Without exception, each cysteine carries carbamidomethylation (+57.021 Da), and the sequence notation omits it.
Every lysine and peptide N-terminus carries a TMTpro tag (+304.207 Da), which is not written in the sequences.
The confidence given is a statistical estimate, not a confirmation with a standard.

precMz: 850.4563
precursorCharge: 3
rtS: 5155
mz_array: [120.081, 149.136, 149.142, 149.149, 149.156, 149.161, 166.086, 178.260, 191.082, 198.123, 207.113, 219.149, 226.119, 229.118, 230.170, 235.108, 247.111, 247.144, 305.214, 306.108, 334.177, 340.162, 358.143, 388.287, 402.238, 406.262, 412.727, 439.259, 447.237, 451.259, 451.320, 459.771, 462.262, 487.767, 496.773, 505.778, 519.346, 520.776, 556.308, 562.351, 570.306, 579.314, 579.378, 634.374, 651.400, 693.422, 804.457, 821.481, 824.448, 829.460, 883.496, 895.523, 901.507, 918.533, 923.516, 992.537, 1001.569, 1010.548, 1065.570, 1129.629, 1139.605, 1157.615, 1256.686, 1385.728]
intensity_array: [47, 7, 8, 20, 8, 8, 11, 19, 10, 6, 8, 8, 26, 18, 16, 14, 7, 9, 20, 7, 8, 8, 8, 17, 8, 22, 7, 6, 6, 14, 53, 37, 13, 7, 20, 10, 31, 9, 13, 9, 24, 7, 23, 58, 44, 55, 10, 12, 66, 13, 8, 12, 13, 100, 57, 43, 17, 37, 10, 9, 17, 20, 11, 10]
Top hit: TIDW(kyn)VSFVEVM(ox)PQNQK
Estimated probability: 0.90
Not ruled out: -
PTMs: oxidation to kynurenine on W4 and oxidation on M11
Mass error: -0.9 ppm
Cleavages seen: 15 of 15
Source protein: ATP synthase peripheral stalk subunit d, mitochondrial (Atp5pd, Q9DCX2)
Protein positions: 10-25
Measured neutral mass: 2548.347 Da
Peak annotations:
| m/z | ion |
|---|---|
| 120.081 | imm F |
| 198.123 | int PQ-CO |
| 207.113 | int SF-CO |
| 219.149 | int FV-CO |
| 226.119 | int PQ |
| 229.118 | int ID |
| 235.108 | int SF |
| 247.111 | int VM(ox) |
| 247.144 | int FV |
| 305.214 | whole tag |
| 306.108 | int DW(kyn) |
| 334.177 | int VSF |
| 340.162 | int PQN |
| 406.262 | b1 |
| 451.259 | y5-NH3(2+) |
| 451.320 | y1 |
| 459.771 | y5(2+) |
| 519.346 | b2 |
| 562.351 | y2-NH3 |
| 579.378 | y2 |
| 634.374 | b3 |
| 693.422 | y3 |
| 804.457 | y4-NH3 |
| 821.481 | y4 |
| 824.448 | b4 |
| 895.523 | a5 |
| 901.507 | y5-NH3 |
| 918.533 | y5 |
| 923.516 | b5 |
| 992.537 | b6-H2O |
| 1001.569 | y6-CH4SO |
| 1010.548 | b6 |
| 1065.570 | y6 |
| 1129.629 | a7 |
| 1139.605 | b7-H2O |
| 1157.615 | b7 |
| 1256.686 | b8 |
| 1385.728 | b9 |

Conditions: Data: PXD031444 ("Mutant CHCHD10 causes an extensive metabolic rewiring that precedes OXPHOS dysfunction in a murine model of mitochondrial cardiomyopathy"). Taxon: Mus musculus. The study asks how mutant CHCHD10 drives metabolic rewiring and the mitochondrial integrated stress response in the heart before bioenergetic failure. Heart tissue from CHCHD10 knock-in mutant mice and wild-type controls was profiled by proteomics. Sample details: material: heart. Protease: trypsin. Measured on Orbitrap Fusion Lumos (HCD).